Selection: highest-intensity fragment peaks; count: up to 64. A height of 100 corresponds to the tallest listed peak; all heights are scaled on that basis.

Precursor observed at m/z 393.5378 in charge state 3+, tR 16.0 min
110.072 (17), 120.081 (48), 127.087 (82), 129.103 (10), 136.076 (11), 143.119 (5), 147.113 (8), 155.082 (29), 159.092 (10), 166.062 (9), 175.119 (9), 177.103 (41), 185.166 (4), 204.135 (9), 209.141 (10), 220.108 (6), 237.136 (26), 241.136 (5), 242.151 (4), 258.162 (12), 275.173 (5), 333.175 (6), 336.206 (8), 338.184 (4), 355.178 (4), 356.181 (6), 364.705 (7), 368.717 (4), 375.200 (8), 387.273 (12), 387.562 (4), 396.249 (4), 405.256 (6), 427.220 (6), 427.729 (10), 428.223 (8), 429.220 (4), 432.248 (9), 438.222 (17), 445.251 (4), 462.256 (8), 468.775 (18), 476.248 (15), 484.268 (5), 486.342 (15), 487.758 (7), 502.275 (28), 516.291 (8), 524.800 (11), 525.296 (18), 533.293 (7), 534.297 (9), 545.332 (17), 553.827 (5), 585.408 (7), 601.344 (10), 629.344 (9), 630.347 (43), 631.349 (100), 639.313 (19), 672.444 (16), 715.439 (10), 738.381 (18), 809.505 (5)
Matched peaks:
120.081: immonium F
177.103: a2
639.313: y6
738.381: y7
438.222: y8++
110.072: immonium H
476.248: y5
136.076: immonium Y
129.103: y1-H2O
204.135: y2
375.200: y4
147.113: y1
336.206: int VHV
487.758: y9++
429.220: y8-H2O++
Shortlist:
#1 GFVHVYTGNGK (prob. 99%)
Modifications: none
Theoretical neutral mass: 1177.5880 Da
Share of listed intensity explained: 27%
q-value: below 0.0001
Protein match: Cob(I)alamin adenosyltransferase (SAMN02745219_00706, A0A1M6CJS3)
Stretches of unproven order: G1-F2, G8-N9

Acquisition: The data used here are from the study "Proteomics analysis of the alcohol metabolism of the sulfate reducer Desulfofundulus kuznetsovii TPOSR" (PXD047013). Species sampled: Desulfofundulus sp. TPOSR. Proteins were proteolysed with trypsin. Acquisition: HCD on Orbitrap Exploris 480.